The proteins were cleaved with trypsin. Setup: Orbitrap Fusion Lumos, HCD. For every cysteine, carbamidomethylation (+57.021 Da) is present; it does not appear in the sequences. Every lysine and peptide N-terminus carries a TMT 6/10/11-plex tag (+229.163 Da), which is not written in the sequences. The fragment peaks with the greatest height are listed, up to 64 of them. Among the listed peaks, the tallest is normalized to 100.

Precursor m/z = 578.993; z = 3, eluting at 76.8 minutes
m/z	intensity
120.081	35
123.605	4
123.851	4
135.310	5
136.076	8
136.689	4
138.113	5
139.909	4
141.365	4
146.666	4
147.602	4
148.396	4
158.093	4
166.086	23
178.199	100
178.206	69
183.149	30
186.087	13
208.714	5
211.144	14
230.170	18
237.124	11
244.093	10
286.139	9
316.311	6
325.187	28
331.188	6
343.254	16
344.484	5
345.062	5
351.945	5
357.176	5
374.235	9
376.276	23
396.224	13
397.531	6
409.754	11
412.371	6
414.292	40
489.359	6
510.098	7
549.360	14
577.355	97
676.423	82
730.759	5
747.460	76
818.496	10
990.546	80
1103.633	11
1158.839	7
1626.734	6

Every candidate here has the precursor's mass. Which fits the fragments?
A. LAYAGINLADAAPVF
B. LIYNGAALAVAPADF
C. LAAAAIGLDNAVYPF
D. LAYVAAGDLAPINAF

LAYVAAGDLAPINAF, option D.

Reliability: very high
Annotation: b3 = 577.36; b4 = 676.42; b8 = 990.55; b5 = 747.46; b2 = 414.29; immonium F = 120.08; PI-CO internal = 183.15; PIN internal = 325.19; y1 = 166.09; whole tag = 230.17; b1 = 343.25; PI internal = 211.14; a3 = 549.36; APIN internal = 396.22; NA internal = 186.09; b9 = 1103.63; y2 = 237.12; b6 = 818.50; AGD internal = 244.09; GDL internal = 286.14; immonium Y = 136.08; AGDL internal = 357.18; NA-CO internal = 158.09